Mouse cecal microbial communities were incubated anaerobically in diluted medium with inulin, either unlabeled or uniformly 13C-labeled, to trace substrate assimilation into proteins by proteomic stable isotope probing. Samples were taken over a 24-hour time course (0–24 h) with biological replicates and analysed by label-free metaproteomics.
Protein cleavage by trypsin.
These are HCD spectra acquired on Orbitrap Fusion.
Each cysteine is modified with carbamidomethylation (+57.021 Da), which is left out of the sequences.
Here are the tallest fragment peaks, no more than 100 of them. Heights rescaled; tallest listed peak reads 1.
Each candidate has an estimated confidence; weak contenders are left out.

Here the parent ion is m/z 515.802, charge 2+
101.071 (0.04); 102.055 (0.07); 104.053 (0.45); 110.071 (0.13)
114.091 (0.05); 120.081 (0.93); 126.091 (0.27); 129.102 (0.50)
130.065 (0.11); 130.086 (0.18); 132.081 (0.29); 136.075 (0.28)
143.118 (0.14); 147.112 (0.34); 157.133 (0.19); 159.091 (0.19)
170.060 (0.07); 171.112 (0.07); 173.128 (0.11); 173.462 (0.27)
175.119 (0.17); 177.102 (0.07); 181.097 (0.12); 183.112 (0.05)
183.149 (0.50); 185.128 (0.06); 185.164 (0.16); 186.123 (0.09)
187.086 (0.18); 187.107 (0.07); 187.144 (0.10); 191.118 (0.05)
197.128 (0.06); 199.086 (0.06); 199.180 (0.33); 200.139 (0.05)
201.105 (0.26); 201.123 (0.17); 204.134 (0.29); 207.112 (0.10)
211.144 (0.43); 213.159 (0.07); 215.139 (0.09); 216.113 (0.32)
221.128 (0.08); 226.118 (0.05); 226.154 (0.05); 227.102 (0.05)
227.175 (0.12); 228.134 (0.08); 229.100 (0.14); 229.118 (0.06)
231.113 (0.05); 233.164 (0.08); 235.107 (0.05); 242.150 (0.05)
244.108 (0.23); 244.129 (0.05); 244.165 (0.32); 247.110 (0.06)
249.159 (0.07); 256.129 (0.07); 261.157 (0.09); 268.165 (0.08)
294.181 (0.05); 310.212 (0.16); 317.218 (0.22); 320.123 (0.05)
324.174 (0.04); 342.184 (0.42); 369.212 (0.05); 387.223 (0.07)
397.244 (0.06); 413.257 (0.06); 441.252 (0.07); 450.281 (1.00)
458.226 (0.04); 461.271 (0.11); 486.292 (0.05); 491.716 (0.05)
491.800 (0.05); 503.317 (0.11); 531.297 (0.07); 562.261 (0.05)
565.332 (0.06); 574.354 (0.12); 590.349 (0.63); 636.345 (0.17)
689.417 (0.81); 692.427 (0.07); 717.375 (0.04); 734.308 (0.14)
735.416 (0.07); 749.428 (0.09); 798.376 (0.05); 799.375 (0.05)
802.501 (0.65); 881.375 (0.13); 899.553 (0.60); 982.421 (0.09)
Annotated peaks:
104.053 imm M
129.102 y1-H2O
130.086 y1-NH3
147.112 y1
186.123 y2-H2O
187.107 y2-NH3
201.105 a2
204.134 y2
229.100 b2
310.212 PLV internal
317.218 y3
324.174 b3-H2O
342.184 b3
387.223 LVSS internal
397.244 PLVS internal
413.257 a4
441.252 b4
450.281 y9++
486.292 y5-NH3
503.317 y5
590.349 y6
689.417 y7
802.501 y8
899.553 y9
Best hit: MPLVSSVLGK
Confidence in the match: 99%
Formula: C46H83N11O13S | Theoretical neutral mass: 1029.5893 Da | Matched intensity: 43% | Backbone bonds with an ion: 8 of 9 | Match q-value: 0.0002 | Observed mass: 1029.589 Da | Order not shown by the fragments: S6-V7